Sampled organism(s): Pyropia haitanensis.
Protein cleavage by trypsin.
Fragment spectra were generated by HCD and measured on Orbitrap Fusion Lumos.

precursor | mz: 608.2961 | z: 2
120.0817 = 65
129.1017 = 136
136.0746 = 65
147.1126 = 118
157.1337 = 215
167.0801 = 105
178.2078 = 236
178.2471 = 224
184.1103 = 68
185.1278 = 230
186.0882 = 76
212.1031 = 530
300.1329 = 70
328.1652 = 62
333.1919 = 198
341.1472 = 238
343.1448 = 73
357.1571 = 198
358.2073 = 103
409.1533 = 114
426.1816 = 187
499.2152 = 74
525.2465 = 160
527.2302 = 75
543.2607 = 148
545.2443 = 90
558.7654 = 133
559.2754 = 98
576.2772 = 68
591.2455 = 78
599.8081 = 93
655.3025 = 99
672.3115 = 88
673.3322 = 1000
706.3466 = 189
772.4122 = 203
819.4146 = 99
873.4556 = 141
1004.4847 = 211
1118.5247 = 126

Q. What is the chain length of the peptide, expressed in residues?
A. It has 11 residues.

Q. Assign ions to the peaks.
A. 147.1126 -> y1; 333.1919 -> y2; 576.2772 -> y5; 673.3322 -> y6; 873.4556 -> y8; 1004.4847 -> y9; 1118.5247 -> y10; 212.1031 -> b2; 343.1448 -> b3; 543.2607 -> b5; 129.1017 -> y1-18; 328.1652 -> y6-18^2; 426.1816 -> b4-18; 525.2465 -> b5-18; 184.1103 -> a2; 341.1472 -> internal PGAD

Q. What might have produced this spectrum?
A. PNMTVPGADWK (very strong, 99%)

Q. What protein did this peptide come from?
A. Uncharacterized protein (I4F81_004202, A0ACC3BV45, Pyropia yezoensis), residues 281 to 291; it is shared, with other genes numbering 1.

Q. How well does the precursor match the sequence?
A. Expected m/z 608.2950; deviation +1.9 ppm.